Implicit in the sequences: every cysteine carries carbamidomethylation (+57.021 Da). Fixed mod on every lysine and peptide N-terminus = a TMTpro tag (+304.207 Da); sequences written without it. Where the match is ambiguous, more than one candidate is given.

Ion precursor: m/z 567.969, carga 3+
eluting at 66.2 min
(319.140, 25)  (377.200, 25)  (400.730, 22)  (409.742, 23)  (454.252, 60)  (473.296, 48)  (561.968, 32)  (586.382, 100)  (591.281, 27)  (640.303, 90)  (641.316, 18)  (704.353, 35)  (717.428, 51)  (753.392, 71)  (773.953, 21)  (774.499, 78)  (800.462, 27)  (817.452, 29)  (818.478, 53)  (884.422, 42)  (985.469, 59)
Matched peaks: 454.25 y4; 640.30 y6; 753.39 y7; 377.20 y7²⁺; 884.42 y8; 985.47 y9; 473.30 b2; 586.38 b3; 717.43 b4; 818.48 b5; 800.46 b5-H2O; 561.97 precursor-H2O³⁺
Putative IDs:
1. PAIMTMLADHAAR: confident
Elemental formula: C67[13C]7H125N19[15N]2O20S2; Calculated mass: 1700.9027 Da; Intensity explained: 70%; Bond coverage: 7 of 12; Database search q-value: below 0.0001; Order not shown by the fragments: P1-A2, A8-D9, H10-R13

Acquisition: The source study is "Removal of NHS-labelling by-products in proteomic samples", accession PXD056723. Species in the dataset: Homo sapiens and Bos taurus. Experimental condition: strain: Expi293; material: cell line tryptic peptides; treatment: Tris quench. The proteins were cleaved with trypsin. Note that the data were acquired on Orbitrap Ascend with HCD fragmentation.